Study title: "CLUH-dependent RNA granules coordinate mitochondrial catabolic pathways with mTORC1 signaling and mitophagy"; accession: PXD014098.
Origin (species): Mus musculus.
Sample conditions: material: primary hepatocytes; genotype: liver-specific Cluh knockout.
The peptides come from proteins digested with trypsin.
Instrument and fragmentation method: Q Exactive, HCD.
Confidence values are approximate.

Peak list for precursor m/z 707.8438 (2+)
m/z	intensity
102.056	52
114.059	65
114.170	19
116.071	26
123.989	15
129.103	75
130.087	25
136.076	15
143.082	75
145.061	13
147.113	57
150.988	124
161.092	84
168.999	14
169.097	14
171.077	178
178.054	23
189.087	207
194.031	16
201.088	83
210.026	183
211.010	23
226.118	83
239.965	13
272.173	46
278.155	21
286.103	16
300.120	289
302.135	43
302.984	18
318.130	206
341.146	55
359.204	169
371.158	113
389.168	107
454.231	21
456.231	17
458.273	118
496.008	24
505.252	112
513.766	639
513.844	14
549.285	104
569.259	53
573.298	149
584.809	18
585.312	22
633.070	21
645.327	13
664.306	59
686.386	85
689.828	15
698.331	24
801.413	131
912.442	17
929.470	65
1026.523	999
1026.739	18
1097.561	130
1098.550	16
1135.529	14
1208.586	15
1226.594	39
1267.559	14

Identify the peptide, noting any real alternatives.
1. STQ(+0.98)APQDIDVSPR (prob. 99%)

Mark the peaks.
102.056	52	unknown
114.059	65	unknown
114.170	19	unknown
116.071	26	unknown
123.989	15	unknown
129.103	75	unknown
130.087	25	unknown
136.076	15	unknown
143.082	75	unknown
145.061	13	unknown
147.113	57	unknown
150.988	124	unknown
161.092	84	a2
168.999	14	unknown
169.097	14	int AP
171.077	178	b2-18
178.054	23	unknown
189.087	207	b2
194.031	16	unknown
201.088	83	int Q(+0.98)A
210.026	183	unknown
211.010	23	unknown
226.118	83	int PQ
239.965	13	unknown
272.173	46	y2
278.155	21	unknown
286.103	16	unknown
300.120	289	b3-18
302.135	43	int TQ(+0.98)A
302.984	18	unknown
318.130	206	b3
341.146	55	int PQD
359.204	169	y3
371.158	113	b4-18
389.168	107	b4
454.231	21	int PQDI
456.231	17	y8-18^2
458.273	118	y4
496.008	24	unknown
505.252	112	y9-17^2
513.766	639	y9^2
513.844	14	unknown
549.285	104	y10^2
569.259	53	int PQDID
573.298	149	y5
584.809	18	unknown
585.312	22	unknown
633.070	21	unknown
645.327	13	unknown
664.306	59	unknown
686.386	85	y6
689.828	15	unknown
698.331	24	unknown
801.413	131	y7
912.442	17	y8-17
929.470	65	y8
1026.523	999	y9
1026.739	18	unknown
1097.561	130	y10
1098.550	16	unknown
1135.529	14	unknown
1208.586	15	y11-18
1226.594	39	y11
1267.559	14	unknown

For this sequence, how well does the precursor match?
Calculated m/z 707.8441 implies an error of -0.4 ppm.